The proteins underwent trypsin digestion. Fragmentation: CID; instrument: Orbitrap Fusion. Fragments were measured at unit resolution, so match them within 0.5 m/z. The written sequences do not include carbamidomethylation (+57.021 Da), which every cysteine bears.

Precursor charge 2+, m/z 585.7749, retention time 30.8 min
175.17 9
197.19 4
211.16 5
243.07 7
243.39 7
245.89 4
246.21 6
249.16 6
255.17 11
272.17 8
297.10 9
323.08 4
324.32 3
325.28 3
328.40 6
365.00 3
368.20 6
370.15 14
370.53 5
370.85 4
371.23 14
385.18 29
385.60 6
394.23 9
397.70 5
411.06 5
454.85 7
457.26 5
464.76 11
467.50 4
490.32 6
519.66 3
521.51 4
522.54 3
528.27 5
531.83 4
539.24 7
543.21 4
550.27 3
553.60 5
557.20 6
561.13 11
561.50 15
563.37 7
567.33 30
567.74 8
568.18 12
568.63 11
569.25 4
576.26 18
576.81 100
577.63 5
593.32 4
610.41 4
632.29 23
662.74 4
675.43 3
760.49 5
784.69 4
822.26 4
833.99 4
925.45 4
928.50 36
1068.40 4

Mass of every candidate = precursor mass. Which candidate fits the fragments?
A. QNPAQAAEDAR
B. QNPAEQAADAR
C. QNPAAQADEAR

A - QNPAQAAEDAR. Match counts for b and y ions: 14 for A, 9 for B and 12 for C.

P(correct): 0.99
Peak assignments:
| m/z | ion |
|---|---|
| 175.17 | y1 |
| 243.07 | b2 |
| 246.21 | y2 |
| 323.08 | b3-NH3 |
| 394.23 | b4-NH3 |
| 464.76 | y9^2 |
| 490.32 | y4 |
| 539.24 | b5 |
| 543.21 | y5-H2O |
| 561.13 | y5 |
| 576.81 | prec-H2O^2 |
| 593.32 | b6-NH3 |
| 610.41 | b6 |
| 632.29 | y6 |
| 760.49 | y7 |
| 925.45 | b9 |
| 928.50 | y9 |